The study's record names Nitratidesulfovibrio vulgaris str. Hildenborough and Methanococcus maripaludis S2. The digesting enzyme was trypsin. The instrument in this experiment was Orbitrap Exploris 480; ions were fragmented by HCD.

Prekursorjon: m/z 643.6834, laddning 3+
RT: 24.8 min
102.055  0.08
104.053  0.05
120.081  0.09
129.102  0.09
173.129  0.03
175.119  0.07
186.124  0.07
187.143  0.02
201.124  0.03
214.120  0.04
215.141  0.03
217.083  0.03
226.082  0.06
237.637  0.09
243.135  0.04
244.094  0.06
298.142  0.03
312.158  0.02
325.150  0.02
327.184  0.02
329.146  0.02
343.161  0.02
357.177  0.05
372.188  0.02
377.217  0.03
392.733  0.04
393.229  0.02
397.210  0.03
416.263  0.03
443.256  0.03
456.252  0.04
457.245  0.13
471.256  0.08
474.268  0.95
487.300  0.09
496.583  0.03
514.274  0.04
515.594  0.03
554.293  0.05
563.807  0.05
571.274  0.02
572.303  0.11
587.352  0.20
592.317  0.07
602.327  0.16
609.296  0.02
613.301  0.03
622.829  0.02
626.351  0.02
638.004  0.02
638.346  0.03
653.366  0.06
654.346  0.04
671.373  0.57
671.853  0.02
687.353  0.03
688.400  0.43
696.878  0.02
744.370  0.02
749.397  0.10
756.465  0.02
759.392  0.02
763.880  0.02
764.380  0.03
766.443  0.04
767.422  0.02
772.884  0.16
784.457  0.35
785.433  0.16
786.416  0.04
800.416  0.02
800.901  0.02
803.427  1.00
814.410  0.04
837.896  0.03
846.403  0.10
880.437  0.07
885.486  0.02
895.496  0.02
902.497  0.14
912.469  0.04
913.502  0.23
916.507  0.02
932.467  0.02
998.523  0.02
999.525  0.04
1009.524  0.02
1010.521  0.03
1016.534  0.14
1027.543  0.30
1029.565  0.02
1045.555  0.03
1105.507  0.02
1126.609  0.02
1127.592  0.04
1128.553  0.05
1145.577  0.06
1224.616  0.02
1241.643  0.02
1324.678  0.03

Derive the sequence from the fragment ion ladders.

The uncharged mass of the precursor at m/z 643.6834 (3+) is 1928.028 Da.

y series, C-terminal residue first, counted from water plus a proton (19.018):
y1 175.119: +156.101 = R
y3 377.217: +202.098 = possibly T + T
y4 474.268: +97.051 = P
y5 587.352: +113.084 = L/I
y6 688.400: +101.048 = T
y7 803.427: +115.027 = D
y8 902.497: +99.070 = V
y9 1016.534: +114.037 = N
y10 1145.577: +129.043 = E
Step from the final y ion to the whole peptide (MH+): 783.46 = a gap, left open

For the b series, read from the N-terminus and start from a proton (1.007):
b 372.188: +371.181 = a gap, left open
b 471.256: +99.068 = V
b 572.303: +101.047 = T
b 671.373: +99.070 = V
b 784.457: +113.084 = L/I
b 913.502: +129.045 = E
b 1027.543: +114.041 = N
b 1126.609: +99.066 = V
b 1241.643: +115.034 = D

Reading, N- to C-terminus: [371.181]VTVLENVDTLP[202.098]R (unresolved stretches are given as masses). L = Leu or Ile.

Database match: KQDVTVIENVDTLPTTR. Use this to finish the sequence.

The gap of 371.181 is KQD, calculated 371.180.
The gap of 202.098 is TT, calculated 202.095.
Total: 1928.021 Da calculated, 1928.028 Da from the precursor.

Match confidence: firm
Fragment annotation: 102.055 = E immonium, 120.081 = b2-18^2+, 173.129 = VT-28 internal, 175.119 = y1, 186.124 = NV-28 internal, 187.143 = TL-28 internal, 201.124 = VT internal, 214.120 = NV internal, 215.141 = TL internal, 217.083 = DT internal, 237.637 = y4^2+, 243.135 = IE internal, 244.094 = QD internal, 327.184 = b6-18^2+, 329.146 = NVD internal, 343.161 = QDV internal, 357.177 = IEN internal, 372.188 = b3, 377.217 = y3, 392.733 = b7^2+, 456.252 = y4-18, 471.256 = b4, 474.268 = y4, 514.274 = b9^2+, 554.293 = b5-18, 563.807 = b10^2+, 572.303 = b5, 587.352 = y5, 638.004 = precursor-17^3+, 653.366 = b6-18, 654.346 = b6-17, 671.373 = b6, 671.853 = b12^2+, 688.400 = y6, 756.465 = a7, 766.443 = b7-18, 767.422 = b7-17, 784.457 = b7, 803.427 = y7, 895.496 = b8-18, 902.497 = y8, 913.502 = b8, 998.523 = y9-18, 999.525 = y9-17, 1009.524 = b9-18, 1010.521 = b9-17, 1016.534 = y9, 1027.543 = b9, 1126.609 = b10, 1128.553 = y10-17, 1145.577 = y10, 1224.616 = b11-17, 1241.643 = b11, 1324.678 = b12-18
Probably co-isolated: GATVHGHSLRLDENGMM[Oxidation]FDALQR [z=4] - 416.263 = y3, 487.300 = y4, 602.327 = y5, 749.397 = y6